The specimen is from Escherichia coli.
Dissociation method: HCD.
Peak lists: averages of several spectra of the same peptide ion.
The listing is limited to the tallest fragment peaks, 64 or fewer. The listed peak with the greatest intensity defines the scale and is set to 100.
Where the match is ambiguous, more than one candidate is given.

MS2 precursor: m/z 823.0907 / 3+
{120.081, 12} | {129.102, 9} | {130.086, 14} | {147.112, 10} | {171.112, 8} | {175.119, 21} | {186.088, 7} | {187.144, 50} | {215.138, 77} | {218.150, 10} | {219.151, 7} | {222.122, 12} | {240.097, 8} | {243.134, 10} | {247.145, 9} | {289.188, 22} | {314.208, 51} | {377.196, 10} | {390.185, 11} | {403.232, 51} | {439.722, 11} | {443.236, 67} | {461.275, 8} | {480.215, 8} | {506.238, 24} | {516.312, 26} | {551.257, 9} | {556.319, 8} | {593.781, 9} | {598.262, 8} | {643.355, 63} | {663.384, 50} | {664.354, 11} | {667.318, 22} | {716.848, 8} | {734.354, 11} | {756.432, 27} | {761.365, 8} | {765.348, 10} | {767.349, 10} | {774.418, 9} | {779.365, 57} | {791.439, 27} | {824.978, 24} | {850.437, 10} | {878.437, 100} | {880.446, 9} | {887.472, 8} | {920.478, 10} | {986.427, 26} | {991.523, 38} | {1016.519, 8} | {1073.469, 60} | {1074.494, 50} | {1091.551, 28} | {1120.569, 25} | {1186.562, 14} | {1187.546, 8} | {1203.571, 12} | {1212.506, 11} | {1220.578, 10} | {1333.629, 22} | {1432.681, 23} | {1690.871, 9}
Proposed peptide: VRLGEHN[+0.9840]IDVLEGNEQFINAAK
Est. probability: 98%
PTMs: deamidation on N7 | Bonds covered: 13 of 21 | Residues the ladder does not order: V1-I8, G13-N14
Peaks accounted for: b(2)-NH3++ 120.08 | y(1)-H2O 129.10 | y(1)-NH3 130.09 | y(1) 147.11 | y(2) 218.15 | y(3) 289.19 | y(4) 403.23 | y(5) 516.31 | y(6) 663.38 | y(12)++ 667.32 | y(13)++ 716.85 | b(14)++ 774.42 | y(7) 791.44 | b(8) 920.48 | y(9)-H2O 1016.52 | y(10)-NH3 1074.49 | y(10) 1091.55 | y(11)-NH3 1203.57 | y(11) 1220.58 | y(12) 1333.63